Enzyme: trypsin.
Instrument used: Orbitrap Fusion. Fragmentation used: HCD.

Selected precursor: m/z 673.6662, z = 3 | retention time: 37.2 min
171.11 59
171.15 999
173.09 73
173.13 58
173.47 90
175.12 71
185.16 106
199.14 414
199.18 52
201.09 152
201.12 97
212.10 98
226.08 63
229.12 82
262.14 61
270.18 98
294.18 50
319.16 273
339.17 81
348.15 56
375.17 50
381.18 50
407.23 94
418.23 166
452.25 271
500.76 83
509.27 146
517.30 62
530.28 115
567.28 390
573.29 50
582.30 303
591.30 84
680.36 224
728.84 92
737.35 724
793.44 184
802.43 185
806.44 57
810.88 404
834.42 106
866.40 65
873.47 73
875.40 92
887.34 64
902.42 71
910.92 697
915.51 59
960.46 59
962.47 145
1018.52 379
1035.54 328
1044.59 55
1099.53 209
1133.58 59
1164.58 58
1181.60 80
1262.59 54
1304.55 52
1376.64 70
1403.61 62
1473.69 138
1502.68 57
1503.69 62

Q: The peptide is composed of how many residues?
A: Number of residues: 18.

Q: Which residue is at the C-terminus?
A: K, that is, lysine.

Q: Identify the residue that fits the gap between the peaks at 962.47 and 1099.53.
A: The observed gap, 137.06, agrees with the residue mass of histidine (H), 137.06.

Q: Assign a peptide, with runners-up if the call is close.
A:
  VVAEFPNYHQTSEVVGDK (very high)

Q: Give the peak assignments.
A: internal-VA at 171.11, a2 at 171.15, internal-AE-CO at 173.09, b2 at 199.14, internal-AE at 201.09, internal-EV-CO at 201.12, internal-PN at 212.10, internal-EV at 229.12, y2 at 262.14, b3 at 270.18, y3 at 319.16, internal-AEF at 348.15, internal-PNY at 375.17, y4 at 418.23, y5 at 517.30, y13-NH3(2+) at 728.84, y13(2+) at 737.35, y14(2+) at 810.88, y8 at 834.42, y15-H2O(2+) at 866.40, y15(2+) at 875.40, y16-NH3(2+) at 902.42, y16(2+) at 910.92, y17(2+) at 960.46, y9 at 962.47, y10 at 1099.53, y11 at 1262.59, y12 at 1376.64, y13 at 1473.69, b13 at 1502.68, b13 13C at 1503.69

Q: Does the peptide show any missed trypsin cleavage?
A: None.

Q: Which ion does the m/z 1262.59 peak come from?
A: The ion y11 accounts for m/z 1262.59: the last 11 residues (YHQTSEVVGDK), charge 1+.

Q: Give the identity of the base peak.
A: Peak at m/z 171.15, assigned a2: the first 2 residues (VV), charge 1+, minus CO.

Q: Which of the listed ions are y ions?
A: y2, y3, y4, y5, y8, y9, y10, y11, y12, y13, y14, y15, y16 and y17.